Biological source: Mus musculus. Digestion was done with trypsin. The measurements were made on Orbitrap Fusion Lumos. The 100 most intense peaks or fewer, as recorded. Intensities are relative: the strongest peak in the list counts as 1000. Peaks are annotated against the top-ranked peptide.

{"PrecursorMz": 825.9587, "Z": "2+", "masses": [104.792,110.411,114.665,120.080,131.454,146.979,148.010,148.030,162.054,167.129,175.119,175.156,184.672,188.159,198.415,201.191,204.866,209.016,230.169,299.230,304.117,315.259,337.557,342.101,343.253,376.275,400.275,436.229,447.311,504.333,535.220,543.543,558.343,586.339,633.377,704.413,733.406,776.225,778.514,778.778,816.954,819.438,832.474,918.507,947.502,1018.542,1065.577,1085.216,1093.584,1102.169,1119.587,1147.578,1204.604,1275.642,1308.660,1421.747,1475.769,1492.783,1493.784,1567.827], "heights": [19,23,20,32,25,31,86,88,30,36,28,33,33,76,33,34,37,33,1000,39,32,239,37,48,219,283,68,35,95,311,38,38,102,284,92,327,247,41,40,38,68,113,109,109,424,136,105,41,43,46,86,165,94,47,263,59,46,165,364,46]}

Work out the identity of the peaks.
376.275 y1+
447.311 y2+
504.333 y3+
633.377 y4+
704.413 y5+
819.438 y6+
918.507 y7+
1065.577 y8+
1308.660 y11+
343.253 b1+
400.275 b2+
586.339 b4+
733.406 b5+
832.474 b6+
947.502 b7+
1018.542 b8+
1147.578 b9+
1204.604 b10+
1275.642 b11+
315.259 a1+
558.343 a4+
1119.587 a9+
816.954 p-H2O++
120.080 immonium F
230.169 intact tag

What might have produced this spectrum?
[+229.1629]-IGGEFVDAEGAK[+229.1629]
How sure: firm